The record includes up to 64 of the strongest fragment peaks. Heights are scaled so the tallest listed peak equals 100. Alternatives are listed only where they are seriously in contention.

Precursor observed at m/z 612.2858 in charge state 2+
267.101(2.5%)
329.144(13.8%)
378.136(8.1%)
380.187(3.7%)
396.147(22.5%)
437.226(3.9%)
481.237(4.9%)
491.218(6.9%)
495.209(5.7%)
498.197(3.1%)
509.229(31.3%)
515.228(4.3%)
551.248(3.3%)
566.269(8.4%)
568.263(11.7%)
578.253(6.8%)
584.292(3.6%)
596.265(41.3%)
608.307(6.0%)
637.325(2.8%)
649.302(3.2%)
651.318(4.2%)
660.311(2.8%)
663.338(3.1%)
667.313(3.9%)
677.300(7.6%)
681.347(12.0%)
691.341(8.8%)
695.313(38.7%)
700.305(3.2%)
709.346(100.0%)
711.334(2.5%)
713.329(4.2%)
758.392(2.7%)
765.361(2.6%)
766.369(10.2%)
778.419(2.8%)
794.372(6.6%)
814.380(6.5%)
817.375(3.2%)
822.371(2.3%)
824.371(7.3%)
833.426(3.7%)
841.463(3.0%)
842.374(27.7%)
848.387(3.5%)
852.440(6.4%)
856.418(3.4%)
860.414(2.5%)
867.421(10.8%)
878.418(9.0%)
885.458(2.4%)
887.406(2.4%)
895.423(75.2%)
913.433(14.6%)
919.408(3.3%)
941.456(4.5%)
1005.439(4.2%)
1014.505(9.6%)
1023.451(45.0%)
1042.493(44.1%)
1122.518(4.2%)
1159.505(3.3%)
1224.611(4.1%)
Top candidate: TVEEHIWFY
Confidence: 85%
Alternatives: TVEEHLWFY (10%)
Calculated mass: 1222.5659 Da | Precursor error: -7.2 ppm | Cleavages seen: 7 of 8 | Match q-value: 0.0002 | Precursor neutral mass: 1222.557 Da | Residues whose order the peaks leave open: none
Ion assignments (best match): y2 329.144 | internal EEH-H2O 378.136 | internal EHI 380.187 | internal EEH 396.147 | internal HIW 437.226 | internal VEEH 495.209 | internal EEHI 509.229 | y3 515.228 | internal EHIW 566.269 | a5 568.263 | b5-H2O 578.253 | internal HIWF 584.292 | b5 596.265 | a6 681.347 | b6-H2O 691.341 | b6 709.346 | y5 765.361 | a7 867.421 | b7 895.423 | y7-H2O 1005.439 | a8 1014.505 | y7 1023.451 | b8 1042.493 | y8 1122.518

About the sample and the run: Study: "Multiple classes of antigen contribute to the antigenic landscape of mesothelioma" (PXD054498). Sample species: Homo sapiens. Conditions of this sample: material: pleural effusion cells; clinical group: epithelioid malignant pleural mesothelioma; extract: HLA class I peptides (W6/32 immunoprecipitation). Digestion enzyme: none used. Run on Bruker Daltonics timsTOF series.